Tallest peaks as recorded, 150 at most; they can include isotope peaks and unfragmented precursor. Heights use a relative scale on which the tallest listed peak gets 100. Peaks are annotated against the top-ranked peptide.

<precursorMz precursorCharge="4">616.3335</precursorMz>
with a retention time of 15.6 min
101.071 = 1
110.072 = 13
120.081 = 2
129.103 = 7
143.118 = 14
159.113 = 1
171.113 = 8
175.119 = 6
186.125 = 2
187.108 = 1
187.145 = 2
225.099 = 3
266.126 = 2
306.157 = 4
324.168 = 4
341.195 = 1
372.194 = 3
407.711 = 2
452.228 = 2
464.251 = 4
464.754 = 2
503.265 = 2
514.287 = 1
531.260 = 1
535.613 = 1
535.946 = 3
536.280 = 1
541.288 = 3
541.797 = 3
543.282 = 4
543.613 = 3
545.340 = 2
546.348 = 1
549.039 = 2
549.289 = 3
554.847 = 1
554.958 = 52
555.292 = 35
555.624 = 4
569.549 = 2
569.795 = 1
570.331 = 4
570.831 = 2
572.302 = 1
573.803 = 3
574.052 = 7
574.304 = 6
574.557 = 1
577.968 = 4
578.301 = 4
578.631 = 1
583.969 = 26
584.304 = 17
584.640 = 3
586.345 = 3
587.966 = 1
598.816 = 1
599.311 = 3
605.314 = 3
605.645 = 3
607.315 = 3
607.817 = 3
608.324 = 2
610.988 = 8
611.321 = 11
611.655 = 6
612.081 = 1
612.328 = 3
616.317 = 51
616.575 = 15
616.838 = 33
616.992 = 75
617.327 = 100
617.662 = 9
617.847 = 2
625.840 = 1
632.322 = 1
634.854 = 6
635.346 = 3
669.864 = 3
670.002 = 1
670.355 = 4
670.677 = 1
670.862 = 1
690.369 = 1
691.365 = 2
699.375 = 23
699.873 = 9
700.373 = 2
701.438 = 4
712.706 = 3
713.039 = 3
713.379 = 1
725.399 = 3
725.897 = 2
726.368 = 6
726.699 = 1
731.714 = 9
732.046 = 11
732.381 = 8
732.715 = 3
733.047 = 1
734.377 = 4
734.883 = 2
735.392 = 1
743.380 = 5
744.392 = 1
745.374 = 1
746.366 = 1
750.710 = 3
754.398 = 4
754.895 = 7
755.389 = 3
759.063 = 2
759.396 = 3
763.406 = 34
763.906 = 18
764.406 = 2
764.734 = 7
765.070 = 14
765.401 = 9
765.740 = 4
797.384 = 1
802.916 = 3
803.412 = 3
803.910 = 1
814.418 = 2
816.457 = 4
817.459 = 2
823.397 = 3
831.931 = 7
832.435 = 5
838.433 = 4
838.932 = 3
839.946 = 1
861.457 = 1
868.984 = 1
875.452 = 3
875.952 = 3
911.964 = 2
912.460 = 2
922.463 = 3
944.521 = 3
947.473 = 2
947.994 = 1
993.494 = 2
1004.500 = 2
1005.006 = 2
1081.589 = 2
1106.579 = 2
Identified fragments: y1 +R at 175.119, y4 +LKE at 545.340, y6 +GV at 701.438, y7 +D at 816.457, y8 +Q at 944.521, y9 +H at 1081.589, y9++ at 541.288, y12++ +SGI at 669.864, y13++ +E at 734.377, y14++ +H at 802.916, y14+++ at 535.613, y15++ +A at 838.433, y16++ +F at 911.964, y17++ +A at 947.473, y18++ +N at 1004.500, y18+++ at 670.002, y19+++ +K at 712.706, y20+++ +G at 731.714, y20++++ at 549.039, y21+++ +V at 764.734, y21++++ at 573.803, b2 +AV at 171.113, b14++ at 691.365, b17+++ +HQD at 587.966, b22+++ at 763.406, y8-NH3++ at 464.251, b11-H2O at 1106.579, a2 at 143.118, precursor-NH3++++ at 612.081, Q immonium at 101.071, H immonium at 110.072, F immonium at 120.081, y8-NH3++ 13C at 464.754, y4 13C at 546.348, y20++++ 13C at 549.289, y21++++ 13C at 574.052, y21++++ 13C2 at 574.304, y21++++ 13C3 at 574.557, precursor-NH3++++ 13C at 612.328, y19+++ 13C at 713.039, y19+++ 13C2 at 713.379, y20+++ 13C at 732.046, y20+++ 13C2 at 732.381, y20+++ 13C3 at 732.715, y13++ 13C at 734.883, y21+++ 13C at 765.070, y21+++ 13C2 at 765.401, y21+++ 13C3 at 765.740, y14++ 13C at 803.412, y14++ 13C2 at 803.910, y7 13C at 817.459, y15++ 13C at 838.932, y16++ 13C at 912.460, y18++ 13C at 1005.006
Assignment: AVVGKNAFAHESGIHQDGVLKER - confident
Mods: none
Precursor mass error: +9.0 ppm
Share of listed intensity explained: 26%
Bonds covered: 16 of 22
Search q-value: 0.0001
Order taken from the database: A1-V2, S12-I14, G18-V19, L20-E22

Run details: Sample from Desulfofundulus sp. TPOSR. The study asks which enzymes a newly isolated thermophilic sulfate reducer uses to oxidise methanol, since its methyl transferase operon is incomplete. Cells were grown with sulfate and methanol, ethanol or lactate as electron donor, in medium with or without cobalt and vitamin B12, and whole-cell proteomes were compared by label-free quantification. Sample details: strain: TPOSR (DSM 110707); genome: GCF_011393055.1; material: cells; treatment: lactate (20 mM) as electron donor; time: mid-exponential phase. The digestion used trypsin. MS instrument: Orbitrap Exploris 480 | fragmentation: HCD.